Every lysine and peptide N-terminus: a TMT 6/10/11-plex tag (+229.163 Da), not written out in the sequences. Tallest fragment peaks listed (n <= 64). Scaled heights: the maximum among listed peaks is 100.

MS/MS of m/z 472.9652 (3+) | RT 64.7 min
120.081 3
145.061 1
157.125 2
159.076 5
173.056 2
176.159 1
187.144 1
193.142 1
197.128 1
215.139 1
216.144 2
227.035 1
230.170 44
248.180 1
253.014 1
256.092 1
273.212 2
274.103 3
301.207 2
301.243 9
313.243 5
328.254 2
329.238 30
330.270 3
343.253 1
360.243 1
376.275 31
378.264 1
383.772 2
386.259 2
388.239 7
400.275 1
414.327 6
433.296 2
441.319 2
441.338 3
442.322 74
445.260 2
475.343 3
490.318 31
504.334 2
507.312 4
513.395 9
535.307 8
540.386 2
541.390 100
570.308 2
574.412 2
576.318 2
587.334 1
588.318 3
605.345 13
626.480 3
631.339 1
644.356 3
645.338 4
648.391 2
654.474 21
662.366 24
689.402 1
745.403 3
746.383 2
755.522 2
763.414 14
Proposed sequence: VIVITGDNK
Posterior probability: 99%
Mods: only the fixed ones
Elemental formula: C58[13C]8H115N13[15N]2O18
Theoretical neutral mass: 1415.8754 Da
Share of listed intensity explained: 85%
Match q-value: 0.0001
Protein: Calcium-transporting ATPase sarcoplasmic/endoplasmic reticulum type (SERCA, P22700)
Residues: 621-629
Precursor neutral mass: 1415.874 Da
Residues whose order the peaks leave open: none
Marked peaks:
* 376.275 = y1 +K
* 490.318 = y2 +N
* 605.345 = y3 +D
* 662.366 = y4 +G
* 763.414 = y5 +T
* 329.238 = b1 +V
* 442.322 = b2 +I
* 541.390 = b3 +V
* 654.474 = b4 +I
* 755.522 = b5 +T
* 587.334 = y3-H2O
* 588.318 = y3-NH3
* 644.356 = y4-H2O
* 645.338 = y4-NH3
* 745.403 = y5-H2O
* 746.383 = y5-NH3
* 301.243 = a1
* 414.327 = a2
* 513.395 = a3
* 626.480 = a4
* 145.061 = internal-GD-CO
* 159.076 = internal-TG
* 173.056 = internal-GD
* 187.144 = internal-IT-CO
* 197.128 = internal-IT-H2O
* 215.139 = internal-IT
* 256.092 = internal-TGD-H2O
* 274.103 = internal-TGD
* 230.170 = whole tag

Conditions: Sample: Drosophila melanogaster. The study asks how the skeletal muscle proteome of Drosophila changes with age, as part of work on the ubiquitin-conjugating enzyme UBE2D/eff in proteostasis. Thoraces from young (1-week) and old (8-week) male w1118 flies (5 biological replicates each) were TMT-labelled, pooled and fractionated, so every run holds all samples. Conditions of this sample: run type: fraction series; strain: w1118; material: thorax (skeletal muscle), male; mixed conditions: age 1 week and 8 weeks; fraction: 6. Enzyme used for proteolysis: trypsin. The spectra come from Orbitrap Fusion, and fragmentation was by HCD.